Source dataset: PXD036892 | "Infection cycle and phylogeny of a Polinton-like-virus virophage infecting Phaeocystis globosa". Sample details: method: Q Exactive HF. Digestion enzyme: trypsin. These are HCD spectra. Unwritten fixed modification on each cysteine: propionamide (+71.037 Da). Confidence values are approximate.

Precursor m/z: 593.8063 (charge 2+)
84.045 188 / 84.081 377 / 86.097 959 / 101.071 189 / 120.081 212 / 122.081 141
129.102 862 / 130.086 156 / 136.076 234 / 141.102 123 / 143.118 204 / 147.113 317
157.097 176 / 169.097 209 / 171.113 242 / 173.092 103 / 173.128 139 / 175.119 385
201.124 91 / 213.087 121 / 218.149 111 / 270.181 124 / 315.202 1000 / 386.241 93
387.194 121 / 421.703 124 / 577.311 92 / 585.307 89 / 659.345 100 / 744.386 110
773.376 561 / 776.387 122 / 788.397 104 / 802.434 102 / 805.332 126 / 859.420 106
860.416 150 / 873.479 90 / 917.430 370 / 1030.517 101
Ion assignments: 175.119 [y1] | 773.376 [y7] | 387.194 [y7++] | 860.416 [y8] | 917.430 [y9] | 1030.517 [y10] | 157.097 [b2] | 270.181 [b3] | 421.703 [y8-H2O++] | 129.102 [a2] | 143.118 [internal-LG-CO] | 171.113 [internal-LG] | 84.045 [E-H2O immonium] | 86.097 [L/I immonium]
Match: GVLGSPTEAAER
Posterior probability: 0.90
Modifications: none; Formula: C49H83N15O19; Monoisotopic mass: 1185.5990 Da; Error: -0.8 ppm; Explained intensity: 49%; Backbone bonds with an ion: 5 of 11; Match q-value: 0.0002; Protein match: PsbP C-terminal domain-containing protein (PANT1444_LOCUS13015, A0A7S0EVK0)